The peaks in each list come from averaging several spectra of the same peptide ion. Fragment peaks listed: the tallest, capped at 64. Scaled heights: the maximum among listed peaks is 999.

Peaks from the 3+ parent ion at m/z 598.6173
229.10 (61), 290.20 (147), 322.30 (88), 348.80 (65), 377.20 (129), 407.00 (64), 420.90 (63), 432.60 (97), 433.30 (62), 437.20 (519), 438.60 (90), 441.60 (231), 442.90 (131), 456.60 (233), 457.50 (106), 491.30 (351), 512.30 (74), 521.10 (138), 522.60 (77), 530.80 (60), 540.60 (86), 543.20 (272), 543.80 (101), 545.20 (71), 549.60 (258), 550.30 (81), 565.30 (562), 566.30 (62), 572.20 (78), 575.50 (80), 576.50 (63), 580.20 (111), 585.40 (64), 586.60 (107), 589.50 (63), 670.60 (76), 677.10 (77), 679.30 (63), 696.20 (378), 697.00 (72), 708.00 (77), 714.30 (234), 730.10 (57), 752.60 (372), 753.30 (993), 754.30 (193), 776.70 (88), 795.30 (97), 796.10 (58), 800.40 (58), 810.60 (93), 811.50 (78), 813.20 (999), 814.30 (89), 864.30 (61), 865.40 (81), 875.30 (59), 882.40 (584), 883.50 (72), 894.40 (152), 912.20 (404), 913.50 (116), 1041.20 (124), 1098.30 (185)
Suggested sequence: LQDELDVVEGMQFDR - very high
PTMs: none
Calculated mass: 1792.8302 Da
Intensity explained: 72%
Bonds covered: 10 of 14
Protein match: Chaperonin GroEL (groEL, P0A6F5)
Annotation: y(2) (290.20), y(3) (437.20), y(4) (565.30), y(5) (696.20), y(6) (753.30), y(6)^2 (377.20), y(7) (882.40), y(7)^2 (441.60), y(8)^2 (491.30), y(13)^2 (776.70), b(6) (714.30), b(7) (813.20), b(8) (912.20), b(8)^2 (456.60), b(9)^2 (521.10), b(10) (1098.30), b(10)^2 (549.60), b(13)^2 (752.60), b(14)^2 (810.60), y(7)-H2O (864.30), b(7)-H2O (795.30), b(8)-H2O (894.40), b(9)-H2O^2 (512.30), y(9)^2 or b(10)-H2O^2 (540.60), y(4)+i (566.30), y(6)+i (754.30), b(7)+i (814.30), y(7)+i (883.50)

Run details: The specimen is from Escherichia coli. Fragmentation was carried out by CID. The fragment scans are low resolution (about ±0.5 m/z).